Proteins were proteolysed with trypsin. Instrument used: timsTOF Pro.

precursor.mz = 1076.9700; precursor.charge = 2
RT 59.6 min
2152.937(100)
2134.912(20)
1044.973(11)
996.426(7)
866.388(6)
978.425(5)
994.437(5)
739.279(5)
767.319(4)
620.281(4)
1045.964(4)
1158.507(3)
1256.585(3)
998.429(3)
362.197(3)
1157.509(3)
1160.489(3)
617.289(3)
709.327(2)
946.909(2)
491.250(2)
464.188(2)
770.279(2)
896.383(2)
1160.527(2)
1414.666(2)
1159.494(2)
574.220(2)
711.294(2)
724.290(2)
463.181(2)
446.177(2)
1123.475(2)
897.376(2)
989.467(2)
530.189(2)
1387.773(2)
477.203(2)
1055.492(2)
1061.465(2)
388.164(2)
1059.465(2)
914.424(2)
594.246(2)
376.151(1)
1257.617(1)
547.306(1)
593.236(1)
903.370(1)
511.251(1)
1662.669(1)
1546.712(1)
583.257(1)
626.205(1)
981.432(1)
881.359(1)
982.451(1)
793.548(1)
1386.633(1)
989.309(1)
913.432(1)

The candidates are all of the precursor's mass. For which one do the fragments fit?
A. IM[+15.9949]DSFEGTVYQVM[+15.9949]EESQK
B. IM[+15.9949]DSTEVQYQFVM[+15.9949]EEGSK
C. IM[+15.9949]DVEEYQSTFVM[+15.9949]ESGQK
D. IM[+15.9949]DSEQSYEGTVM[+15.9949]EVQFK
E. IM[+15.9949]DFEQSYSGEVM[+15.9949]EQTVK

A

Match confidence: high, 99%
Peak identities:
362.197	y3
376.151	b3
463.181	b4
491.250	y4
620.281	y5
711.294	a6
739.279	b6
767.319	y6
866.388	y7
897.376	b8
946.909	y16++
978.425	b9-H2O
994.437	y8
996.426	b9
1044.973	precursor-CH4SO++
1157.509	y9
1158.507	y9 isotope
1159.494	b10
1160.489	b10 isotope
1256.585	y10
1386.633	b12
1414.666	y12
1662.669	b14
2152.937	precursor